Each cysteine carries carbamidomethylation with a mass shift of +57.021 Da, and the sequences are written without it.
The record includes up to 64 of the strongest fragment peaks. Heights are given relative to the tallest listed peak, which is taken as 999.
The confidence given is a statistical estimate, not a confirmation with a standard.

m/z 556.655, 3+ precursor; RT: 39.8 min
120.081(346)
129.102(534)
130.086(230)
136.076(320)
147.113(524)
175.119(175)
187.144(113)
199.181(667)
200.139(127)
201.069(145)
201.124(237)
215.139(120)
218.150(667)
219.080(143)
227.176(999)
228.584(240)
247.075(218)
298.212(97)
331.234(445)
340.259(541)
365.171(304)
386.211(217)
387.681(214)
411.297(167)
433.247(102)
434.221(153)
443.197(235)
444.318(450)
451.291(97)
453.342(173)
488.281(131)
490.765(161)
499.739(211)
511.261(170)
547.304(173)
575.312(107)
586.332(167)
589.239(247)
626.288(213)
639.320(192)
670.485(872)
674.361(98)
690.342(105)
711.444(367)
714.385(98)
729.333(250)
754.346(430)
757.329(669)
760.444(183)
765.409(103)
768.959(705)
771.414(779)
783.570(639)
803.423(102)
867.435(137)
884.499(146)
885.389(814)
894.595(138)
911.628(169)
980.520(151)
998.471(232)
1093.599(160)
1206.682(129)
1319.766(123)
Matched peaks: 147.113 [y1 +K]; 218.150 [y2 +A]; 331.234 [y3 +L]; 444.318 [y4 +L]; 670.485 [y6 +LL]; 783.570 [y7 +L]; 911.628 [y8 +Q]; 711.444 [y13 2+]; 768.959 [y14 2+ +D]; 247.075 [b2 +MD]; 589.239 [b5 +GRE]; 757.329 [b7 +PA]; 885.389 [b8 +Q]; 443.197 [b8 2+]; 998.471 [b9 +L]; 499.739 [b9 2+]; 129.102 [y1-H2O]; 130.086 [y1-NH3]; 200.139 [y2-H2O]; 201.124 [y2-NH3]; 894.595 [y8-NH3]; 760.444 [y14-NH3 2+]; 219.080 [a2]; 729.333 [a7]; 298.212 [int LLA]; 411.297 [int LLLA]; 453.342 [int LLLL]
First choice: MDGREPAQLLLLLAK 0.99
Elemental formula: C74H130N20O21S
Calculated mass: 1666.9440 Da
Cleavages seen: 10 of 14
From protein: Centrosome-associated protein CEP250 (CEP250, Q9BV73)
Observed mass: 1666.943 Da
Order taken from the database: G3-E5, P6-A7
Likely interfering peptide: LLLPWLEAR (2+, m/z 555.84): 175.119 [y1]; 227.176 [b2]; 340.259 [b3]; 488.281 [y4]; 674.361 [y5]; 771.414 [y6]; 884.499 [y7]

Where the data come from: Taxon: Homo sapiens. Recorded for this sample: material: stress granule immunoprecipitate; genotype: FUS wild type; treatment: anti-GFP pull-down (GFP-G3BP1); stress: sodium arsenite 0.5 mM. Digested with trypsin. Instrument = Orbitrap Exploris 480; fragmentation = HCD.